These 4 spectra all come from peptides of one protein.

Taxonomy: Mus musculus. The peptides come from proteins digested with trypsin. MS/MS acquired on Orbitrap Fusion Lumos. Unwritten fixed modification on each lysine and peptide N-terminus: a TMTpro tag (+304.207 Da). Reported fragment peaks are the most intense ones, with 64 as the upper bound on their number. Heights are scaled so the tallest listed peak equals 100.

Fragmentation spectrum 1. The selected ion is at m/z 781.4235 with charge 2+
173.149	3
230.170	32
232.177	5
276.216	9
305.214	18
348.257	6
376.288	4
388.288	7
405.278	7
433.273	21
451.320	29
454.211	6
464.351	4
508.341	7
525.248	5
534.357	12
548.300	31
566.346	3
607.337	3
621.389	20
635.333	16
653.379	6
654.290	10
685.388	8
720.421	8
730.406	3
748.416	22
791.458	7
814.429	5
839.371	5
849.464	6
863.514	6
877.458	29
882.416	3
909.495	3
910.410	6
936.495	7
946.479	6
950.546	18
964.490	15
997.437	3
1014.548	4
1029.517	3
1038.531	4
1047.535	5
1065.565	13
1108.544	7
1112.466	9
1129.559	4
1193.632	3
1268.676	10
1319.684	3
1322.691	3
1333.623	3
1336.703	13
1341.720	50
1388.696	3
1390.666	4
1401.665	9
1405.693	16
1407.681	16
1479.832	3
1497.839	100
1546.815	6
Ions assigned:
548.30  b2
451.32  y1
877.46  b5
748.42  b4
433.27  b1
621.39  y3-CH4SO
950.55  y6-CH4SO
305.21  cleaved tag
635.33  b3
964.49  b6
534.36  y2-CH4SO
720.42  a4
685.39  y3
405.28  a1
936.50  a6
946.48  b6-H2O
849.46  a5
863.51  y5-CH4SO
1047.54  b7-CH4SO
814.43  y4
1014.55  y6
607.34  a3
909.50  y5-H2O
730.41  b4-H2O
Assignment: QDSLESM[+15.9949]K
Probability correct: 99%
Other candidates: none in contention

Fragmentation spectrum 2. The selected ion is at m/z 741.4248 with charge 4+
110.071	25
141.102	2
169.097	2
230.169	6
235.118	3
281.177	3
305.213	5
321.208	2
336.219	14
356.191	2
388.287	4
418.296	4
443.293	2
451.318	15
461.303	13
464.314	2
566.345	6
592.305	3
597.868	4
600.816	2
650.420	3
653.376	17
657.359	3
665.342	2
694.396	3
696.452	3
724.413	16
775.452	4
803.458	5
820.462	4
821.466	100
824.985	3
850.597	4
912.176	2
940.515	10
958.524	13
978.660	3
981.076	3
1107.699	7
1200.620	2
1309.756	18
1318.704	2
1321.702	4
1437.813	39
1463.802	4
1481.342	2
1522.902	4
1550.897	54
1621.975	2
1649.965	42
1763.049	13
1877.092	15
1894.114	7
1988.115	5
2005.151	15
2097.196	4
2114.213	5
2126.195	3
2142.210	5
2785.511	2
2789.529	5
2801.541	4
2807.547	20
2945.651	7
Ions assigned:
821.47  y5
1550.90  b8
1649.97  b9
1437.81  b7
110.07  imm H
1309.76  b6
653.38  y3
724.41  y4
1877.09  b11
2005.15  b12
451.32  y1
1763.05  b10
958.52  y6
940.52  y6-H2O
1107.70  b4
566.35  y2
803.46  y5-H2O
1988.12  b12-NH3
305.21  cleaved tag
2142.21  b13
2114.21  a13
1522.90  a8
418.30  b1
597.87  b5^2+
850.60  b2
978.66  b3
592.31  y8-NH3^2+
235.12  internal HP
657.36  y9^2+
169.10  internal PA
1621.98  a9
600.82  y8^2+
1200.62  y8
141.10  internal PA-CO
356.19  internal LNQ
Assignment: LKQESDQLVLNQHPASDK
Probability correct: 99%
Other candidates: none in contention

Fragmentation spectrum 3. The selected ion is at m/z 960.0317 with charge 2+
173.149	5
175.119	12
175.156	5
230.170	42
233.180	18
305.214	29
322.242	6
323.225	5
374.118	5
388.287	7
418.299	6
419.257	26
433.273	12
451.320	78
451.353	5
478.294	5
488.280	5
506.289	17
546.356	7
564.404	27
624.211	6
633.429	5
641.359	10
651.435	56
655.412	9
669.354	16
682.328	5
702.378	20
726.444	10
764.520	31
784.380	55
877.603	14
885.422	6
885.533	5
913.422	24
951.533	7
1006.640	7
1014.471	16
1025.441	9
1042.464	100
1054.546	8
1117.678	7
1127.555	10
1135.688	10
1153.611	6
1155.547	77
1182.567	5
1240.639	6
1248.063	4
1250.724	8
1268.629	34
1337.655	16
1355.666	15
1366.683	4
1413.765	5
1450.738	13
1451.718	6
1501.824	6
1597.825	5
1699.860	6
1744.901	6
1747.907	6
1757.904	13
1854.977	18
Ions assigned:
1042.46  b6
451.32  y1
1155.55  b7
651.44  y3
784.38  b4
1268.63  b8
764.52  y4
305.21  cleaved tag
564.40  y2
419.26  b1
913.42  b5
506.29  b2
1337.66  b9-H2O
669.35  b3
1014.47  a6
1355.67  b9
877.60  y5
1450.74  b10-H2O
1135.69  y7
641.36  a3
1127.56  a7
1025.44  b6-NH3
1250.72  y8
1006.64  y6
1117.68  y7-H2O
1240.64  a8
1451.72  b10-NH3
885.42  a5
633.43  y3-H2O
488.28  b2-H2O
478.29  a2
374.12  internal DEE
Assignment: NSYDEEIISLK
Probability correct: 99%
Other candidates: none in contention

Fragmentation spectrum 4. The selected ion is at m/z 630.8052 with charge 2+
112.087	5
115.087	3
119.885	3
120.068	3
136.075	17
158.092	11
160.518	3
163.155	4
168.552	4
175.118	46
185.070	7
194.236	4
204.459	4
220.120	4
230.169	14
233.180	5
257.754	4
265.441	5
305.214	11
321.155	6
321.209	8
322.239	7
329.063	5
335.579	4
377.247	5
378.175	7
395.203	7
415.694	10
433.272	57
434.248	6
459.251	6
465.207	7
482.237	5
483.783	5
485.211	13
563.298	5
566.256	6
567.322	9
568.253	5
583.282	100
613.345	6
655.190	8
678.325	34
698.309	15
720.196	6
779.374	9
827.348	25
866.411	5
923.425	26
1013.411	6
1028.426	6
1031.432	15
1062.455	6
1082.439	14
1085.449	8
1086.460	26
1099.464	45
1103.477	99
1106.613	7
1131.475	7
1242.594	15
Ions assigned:
583.28  y5
175.12  y1
678.33  b3
923.43  b6
827.35  y7
136.08  imm Y
698.31  y6
305.21  cleaved tag
158.09  y1-NH3
779.37  b4
378.18  y3-NH3
395.20  y3
465.21  y4-NH3
566.26  y5-NH3
321.16  y2-NH3
482.24  y4
866.41  b5
563.30  b2
112.09  imm R-NH3
Assignment: EEDTSGYR
Probability correct: 99%
Other candidates: none in contention

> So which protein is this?
Desmoplakin (Dsp, E9Q557).